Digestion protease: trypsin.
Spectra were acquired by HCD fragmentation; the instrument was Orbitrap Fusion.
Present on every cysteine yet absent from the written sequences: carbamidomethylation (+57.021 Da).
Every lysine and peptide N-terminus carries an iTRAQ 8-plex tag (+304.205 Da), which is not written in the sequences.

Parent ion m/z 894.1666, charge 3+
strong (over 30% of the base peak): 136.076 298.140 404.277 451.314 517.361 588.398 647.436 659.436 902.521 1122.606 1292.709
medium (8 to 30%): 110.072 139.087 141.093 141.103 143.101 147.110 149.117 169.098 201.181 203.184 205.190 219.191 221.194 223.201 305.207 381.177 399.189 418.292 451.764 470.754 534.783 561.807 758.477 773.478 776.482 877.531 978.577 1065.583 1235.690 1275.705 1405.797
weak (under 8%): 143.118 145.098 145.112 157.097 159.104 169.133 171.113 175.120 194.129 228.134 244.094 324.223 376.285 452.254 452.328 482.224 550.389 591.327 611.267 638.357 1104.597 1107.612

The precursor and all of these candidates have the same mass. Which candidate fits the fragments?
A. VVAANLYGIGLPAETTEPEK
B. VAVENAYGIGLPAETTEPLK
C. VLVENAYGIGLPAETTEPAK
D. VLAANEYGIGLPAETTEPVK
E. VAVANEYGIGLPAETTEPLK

D fits best.

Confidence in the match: high, 99%
Annotated peaks: 647.436: y3+, 1122.606: b8+, 451.314: y1+, 902.521: b6+, 404.277: b1+, 136.076: Y immonium, 588.398: b3+, 298.140: internal-PAE, 517.361: b2+, 659.436: b4+, 1292.709: b10+, 1275.705: y9+, 169.098: internal-PA, 773.478: b5+, 1065.583: b7+, 877.531: y5+, 978.577: y6+, 1235.690: b9+, 776.482: y4+, 399.189: internal-PAET, 1405.797: b11+, 141.103: internal-PA-CO, 758.477: y4-H2O+, 143.118: internal-GI-CO, 550.389: y2+, 1104.597: b8-H2O+, 228.134: internal-GIG, 171.113: internal-GI, 638.357: y9++, 1107.612: y7+, 244.094: internal-NE, 324.223: y3++, 376.285: a1+